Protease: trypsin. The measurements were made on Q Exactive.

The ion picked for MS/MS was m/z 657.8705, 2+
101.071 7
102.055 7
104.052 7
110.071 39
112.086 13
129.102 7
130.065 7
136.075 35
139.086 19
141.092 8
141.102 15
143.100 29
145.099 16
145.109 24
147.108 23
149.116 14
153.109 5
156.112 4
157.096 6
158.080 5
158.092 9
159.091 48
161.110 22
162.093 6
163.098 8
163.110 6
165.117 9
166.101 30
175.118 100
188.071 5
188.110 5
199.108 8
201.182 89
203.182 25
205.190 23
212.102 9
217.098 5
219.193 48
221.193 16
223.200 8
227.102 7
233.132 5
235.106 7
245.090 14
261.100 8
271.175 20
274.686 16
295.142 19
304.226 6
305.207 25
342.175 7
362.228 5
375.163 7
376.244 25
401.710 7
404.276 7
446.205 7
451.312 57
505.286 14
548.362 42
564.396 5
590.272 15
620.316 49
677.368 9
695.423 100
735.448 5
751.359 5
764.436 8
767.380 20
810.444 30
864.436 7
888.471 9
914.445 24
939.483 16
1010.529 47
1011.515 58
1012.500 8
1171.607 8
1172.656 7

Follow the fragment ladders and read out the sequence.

The precursor, m/z 657.8705 with charge state 2+, has neutral mass 1313.726 Da.

The y series goes from the C-terminus, and its starting value is water plus a proton (19.018):
y1 175.118: +156.100 = R
y? 548.362: +373.244 = residues left unassigned
y? 695.423: +147.061 = F
y? 810.444: +115.021 = maybe D
y? 939.483: +129.039 = E
The whole peptide (MH+) lies 375.25 above the last y ion, matching A with the terminal +304.21

Starting from a proton (1.007), the b series reads from the N-terminus:
b1 376.244: +375.237 = A with the terminal +304.21
b2 505.286: +129.042 = E
b3 620.316: +115.030 = maybe D
b4 767.380: +147.064 = F
b5 914.445: +147.065 = F
From the final b ion to the whole peptide (MH+ minus water): 382.28 = residues left unassigned

Given the precursor mass, the b ion at 914.445 and the y ion at 175.118 break bonds that are 226.18 apart: maybe L/I + L/I

Result: [+304.2054]-AE[gap 115.030]FF[gap 226.18]R, incomplete where a mass is shown.

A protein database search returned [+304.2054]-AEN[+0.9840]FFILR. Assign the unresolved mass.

115.030: N[+0.9840], 115.027 by calculation
226.18: IL, 226.168 by calculation
Peptide mass: 1313.729 Da (calculated).

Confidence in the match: high
Ions assigned: 102.055 -> E immonium, 112.086 -> R-NH3 immonium, 158.092 -> y1-NH3, 175.118 -> y1, 271.175 -> y2-NH3, 274.686 -> y4++, 376.244 -> b1, 505.286 -> b2, 548.362 -> y4, 620.316 -> b3, 695.423 -> y5, 767.380 -> b4, 810.444 -> y6, 914.445 -> b5, 939.483 -> y7, 1010.529 -> b6-NH3